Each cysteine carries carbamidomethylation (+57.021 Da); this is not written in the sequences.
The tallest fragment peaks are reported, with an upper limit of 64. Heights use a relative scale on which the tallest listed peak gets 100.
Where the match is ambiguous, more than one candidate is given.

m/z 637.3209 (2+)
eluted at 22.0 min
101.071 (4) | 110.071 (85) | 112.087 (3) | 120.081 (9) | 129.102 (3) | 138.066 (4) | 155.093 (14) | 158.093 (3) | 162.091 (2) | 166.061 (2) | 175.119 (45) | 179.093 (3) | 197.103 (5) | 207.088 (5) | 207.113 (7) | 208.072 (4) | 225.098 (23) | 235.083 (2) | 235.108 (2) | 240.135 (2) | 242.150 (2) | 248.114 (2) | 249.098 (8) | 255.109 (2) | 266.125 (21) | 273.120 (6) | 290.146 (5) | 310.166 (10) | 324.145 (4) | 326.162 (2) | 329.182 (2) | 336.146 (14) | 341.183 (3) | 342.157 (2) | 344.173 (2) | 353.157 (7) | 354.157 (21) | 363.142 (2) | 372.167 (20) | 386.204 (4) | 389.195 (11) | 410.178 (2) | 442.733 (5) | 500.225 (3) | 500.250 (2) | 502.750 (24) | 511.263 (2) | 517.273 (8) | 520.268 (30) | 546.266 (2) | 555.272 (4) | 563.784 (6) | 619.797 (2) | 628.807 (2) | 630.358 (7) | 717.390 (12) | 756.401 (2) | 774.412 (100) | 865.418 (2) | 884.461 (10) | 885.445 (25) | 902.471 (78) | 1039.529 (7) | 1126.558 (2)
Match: FSHQGSIQVDR, 99%
Modifications: none
Elemental formula: C54H84N18O18
Precursor error: +4.8 ppm
Precursor neutral mass: 1272.627 Da
Residues the ladder does not order: Q8-V9
Ions assigned: 101.071 Q immonium; 110.071 H immonium; 112.087 R-NH3 immonium; 120.081 F immonium; 158.093 y1-NH3; 175.119 y1; 197.103 int. SH-CO; 207.088 int. SH-H2O; 207.113 a2; 225.098 int. SH; 235.108 b2; 242.150 int. IQ; 266.125 int. HQ; 273.120 y2-NH3; 290.146 y2; 329.182 int. SIQ; 344.173 a3; 353.157 int. SHQ; 354.157 b3-H2O; 372.167 b3; 386.204 int. QGSI; 410.178 int. SHQG; 442.733 y8-H2O++; 500.225 b4; 500.250 y4-NH3; 511.263 y9-H2O++; 517.273 y4; 520.268 y9++; 555.272 y10-NH3++; 563.784 y10++; 628.807 precursor-NH3++; 630.358 y5; 717.390 y6; 756.401 y7-H2O; 774.412 y7; 884.461 y8-H2O; 885.445 y8-NH3; 902.471 y8; 1039.529 y9; 1126.558 y10

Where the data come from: The material is from Homo sapiens. Recorded for this sample: clinical group: histologically normal; time: adult; material: kidney; extract: basic reversed-phase peptide fractionation; method: basic reversed-phase fractionation, LTQ Orbitrap Velos; fraction: 13. Fragmented by HCD.